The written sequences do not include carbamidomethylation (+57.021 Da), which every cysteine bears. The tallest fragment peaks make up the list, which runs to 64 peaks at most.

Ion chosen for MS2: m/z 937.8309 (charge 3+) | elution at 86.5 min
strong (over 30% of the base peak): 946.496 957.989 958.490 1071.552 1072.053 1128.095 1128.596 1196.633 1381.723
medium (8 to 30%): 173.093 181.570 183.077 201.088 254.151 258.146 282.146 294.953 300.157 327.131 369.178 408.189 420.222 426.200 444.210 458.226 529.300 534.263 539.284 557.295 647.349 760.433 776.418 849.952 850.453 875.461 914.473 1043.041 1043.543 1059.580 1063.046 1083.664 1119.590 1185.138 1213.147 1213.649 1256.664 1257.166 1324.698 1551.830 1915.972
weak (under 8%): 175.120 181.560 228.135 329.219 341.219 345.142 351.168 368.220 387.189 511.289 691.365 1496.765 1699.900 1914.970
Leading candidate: EAVSGILGK[+42.0106]SEFK[+42.0106]GQHLADILNSASR - 90%
PTMs: acetylation on K9 and acetylation on K13
Calculated monoisotopic mass: 2810.4563 Da
Intensity explained: 89%
Cleavages seen: 22 of 25
Observed mass: 2810.471 Da
Order not shown by the fragments: E1-A2, S23-S25
Identified fragments:
173.093  a2
175.120  y1
183.077  b2-H2O
201.088  b2
228.135  internal-GK[+42.0106]
258.146  internal-K[+42.0106]S
282.146  b3-H2O
300.157  b3
341.219  internal-LGK[+42.0106]
369.178  b4-H2O
387.189  b4
420.222  y4
426.200  b5-H2O
444.210  b5
529.300  a6
534.263  y5
539.284  b6-H2O
557.295  b6
647.349  y6
691.365  y13^2
760.433  y7
776.418  y14^2
849.952  y15^2
850.453  y15^2 13C
875.461  y8
914.473  y16^2
946.496  y9
957.989  y17^2
958.490  y17^2 13C
1043.041  y18^2
1043.543  y18^2 13C
1059.580  y10
1063.046  y19-NH3^2
1071.552  y19^2
1072.053  y19^2 13C
1119.590  y20-NH3^2
1128.095  y20^2
1128.596  y20^2 13C
1196.633  y11
1213.147  y22^2
1213.649  y22^2 13C
1256.664  y23^2
1257.166  y23^2 13C
1324.698  y12
1381.723  y13
1551.830  y14
1914.970  y17
1915.972  y17 13C

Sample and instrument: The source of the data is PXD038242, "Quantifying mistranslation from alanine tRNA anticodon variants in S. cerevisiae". The sample derives from Saccharomyces cerevisiae. Recorded for this sample: material: cells; medium: medium lacking leucine and uracil. Protease: trypsin. Acquired on Orbitrap Eclipse with HCD.